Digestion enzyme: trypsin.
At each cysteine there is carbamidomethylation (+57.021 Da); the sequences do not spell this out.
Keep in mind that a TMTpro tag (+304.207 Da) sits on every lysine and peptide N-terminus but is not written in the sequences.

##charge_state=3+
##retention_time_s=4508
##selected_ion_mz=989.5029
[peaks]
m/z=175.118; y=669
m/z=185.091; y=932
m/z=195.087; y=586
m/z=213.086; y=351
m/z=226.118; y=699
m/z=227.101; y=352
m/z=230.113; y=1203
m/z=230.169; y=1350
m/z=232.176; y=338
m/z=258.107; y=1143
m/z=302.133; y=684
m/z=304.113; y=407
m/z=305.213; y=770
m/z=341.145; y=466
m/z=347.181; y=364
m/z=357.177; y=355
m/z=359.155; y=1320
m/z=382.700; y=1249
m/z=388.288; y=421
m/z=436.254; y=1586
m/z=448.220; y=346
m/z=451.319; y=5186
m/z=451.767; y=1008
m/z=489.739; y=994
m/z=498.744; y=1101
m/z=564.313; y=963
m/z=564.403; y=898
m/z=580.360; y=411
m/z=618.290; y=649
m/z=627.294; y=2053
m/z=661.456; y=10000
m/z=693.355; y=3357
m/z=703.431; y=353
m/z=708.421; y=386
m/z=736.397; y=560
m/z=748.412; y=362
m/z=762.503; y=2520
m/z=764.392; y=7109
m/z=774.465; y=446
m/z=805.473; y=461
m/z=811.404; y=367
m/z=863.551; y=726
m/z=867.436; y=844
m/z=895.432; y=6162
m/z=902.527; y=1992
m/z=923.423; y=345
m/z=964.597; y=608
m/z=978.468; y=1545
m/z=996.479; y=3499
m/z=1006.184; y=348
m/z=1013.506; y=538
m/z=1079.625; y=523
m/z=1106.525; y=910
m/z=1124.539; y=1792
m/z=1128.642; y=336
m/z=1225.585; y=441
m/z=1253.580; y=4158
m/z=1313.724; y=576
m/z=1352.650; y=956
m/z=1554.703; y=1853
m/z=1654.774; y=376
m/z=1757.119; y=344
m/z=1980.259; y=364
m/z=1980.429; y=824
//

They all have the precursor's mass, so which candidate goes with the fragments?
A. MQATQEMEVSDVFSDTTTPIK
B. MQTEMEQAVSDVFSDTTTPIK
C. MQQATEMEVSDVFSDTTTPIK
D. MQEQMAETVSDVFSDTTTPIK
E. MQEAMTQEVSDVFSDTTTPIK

E (MQEAMTQEVSDVFSDTTTPIK).

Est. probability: 0.99
Fragment assignments: 451.319 is y1; 564.403 is y2; 661.456 is y3; 762.503 is y4; 863.551 is y5; 964.597 is y6; 1079.625 is y7; 1313.724 is y9; 436.254 is b1; 564.313 is b2; 693.355 is b3; 764.392 is b4; 895.432 is b5; 996.479 is b6; 1124.539 is b7; 1253.580 is b8; 1352.650 is b9; 1554.703 is b11; 978.468 is b6-H2O; 1106.525 is b7-H2O; 736.397 is a4; 867.436 is a5; 1225.585 is a8; 230.113 is internal TQ; 258.107 is internal QE; 302.133 is internal VSD; 304.113 is internal SDT; 341.145 is internal TQE-H2O; 357.177 is internal QEV; 359.155 is internal TQE; 305.213 is whole tag